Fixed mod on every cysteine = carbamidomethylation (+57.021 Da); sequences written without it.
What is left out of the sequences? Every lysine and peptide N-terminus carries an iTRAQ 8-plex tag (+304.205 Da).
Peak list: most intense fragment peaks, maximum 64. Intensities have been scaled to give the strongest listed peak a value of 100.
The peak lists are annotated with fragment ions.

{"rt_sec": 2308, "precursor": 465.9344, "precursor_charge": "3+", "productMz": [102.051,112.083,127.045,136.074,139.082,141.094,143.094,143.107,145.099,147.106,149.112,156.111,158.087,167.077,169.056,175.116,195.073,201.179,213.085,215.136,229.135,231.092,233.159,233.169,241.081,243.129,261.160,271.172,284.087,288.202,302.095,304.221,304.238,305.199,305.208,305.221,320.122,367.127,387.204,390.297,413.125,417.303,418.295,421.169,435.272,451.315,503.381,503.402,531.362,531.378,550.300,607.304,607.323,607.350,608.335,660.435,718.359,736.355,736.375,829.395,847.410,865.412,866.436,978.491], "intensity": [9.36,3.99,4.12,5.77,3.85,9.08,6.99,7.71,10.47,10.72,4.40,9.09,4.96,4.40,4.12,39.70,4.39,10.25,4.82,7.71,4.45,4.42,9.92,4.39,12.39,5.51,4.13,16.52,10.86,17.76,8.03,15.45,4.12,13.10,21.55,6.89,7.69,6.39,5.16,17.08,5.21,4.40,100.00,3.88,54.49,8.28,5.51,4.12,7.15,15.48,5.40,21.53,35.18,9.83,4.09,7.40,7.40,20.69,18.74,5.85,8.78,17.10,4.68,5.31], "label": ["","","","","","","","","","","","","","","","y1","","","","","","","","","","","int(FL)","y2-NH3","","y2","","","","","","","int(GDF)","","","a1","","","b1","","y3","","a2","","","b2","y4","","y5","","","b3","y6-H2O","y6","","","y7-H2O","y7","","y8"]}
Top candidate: LLEEGDFLR, 0.99
PTMs: only the fixed ones
Monoisotopic mass: 1394.7712 Da
Error: +7.3 ppm
Bond coverage: 8 of 8
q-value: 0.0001
Measured neutral mass: 1394.781 Da
Order not shown by the fragments: none

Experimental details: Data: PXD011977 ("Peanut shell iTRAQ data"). Species: Arachis hypogaea. Sample details: run type: fraction series; material: shell; extract: high-pH reversed-phase peptide fraction; itraq channels: mixed treatment conditions. Protease: trypsin. Instrument for these spectra: TripleTOF 5600.